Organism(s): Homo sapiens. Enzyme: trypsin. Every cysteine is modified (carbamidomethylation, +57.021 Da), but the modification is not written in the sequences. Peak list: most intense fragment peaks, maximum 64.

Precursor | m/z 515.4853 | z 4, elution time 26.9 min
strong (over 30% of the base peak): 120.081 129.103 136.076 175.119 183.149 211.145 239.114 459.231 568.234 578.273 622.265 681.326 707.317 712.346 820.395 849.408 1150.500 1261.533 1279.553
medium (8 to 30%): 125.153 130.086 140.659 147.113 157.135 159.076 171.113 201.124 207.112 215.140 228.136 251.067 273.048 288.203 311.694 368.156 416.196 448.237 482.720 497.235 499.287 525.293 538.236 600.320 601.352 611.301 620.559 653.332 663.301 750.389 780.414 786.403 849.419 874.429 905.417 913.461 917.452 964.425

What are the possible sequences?
THEAEIVEGEN(deam)HTYCIR (very strong)

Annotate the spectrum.
136.076 is imm Y, 175.119 is y_1, 239.114 is b_2, 288.203 is y_2, 368.156 is b_3, 416.196 is y_6-H2O^2, 448.237 is y_3, 482.720 is y_7^2, 538.236 is y_8-H2O^2, 568.234 is b_5, 611.301 is y_4, 663.301 is b_6-H2O, 681.326 is b_6, 712.346 is y_5, 849.408 is y_6, 964.425 is y_7, 1150.500 is y_9, 1261.533 is y_10-H2O, 1279.553 is y_10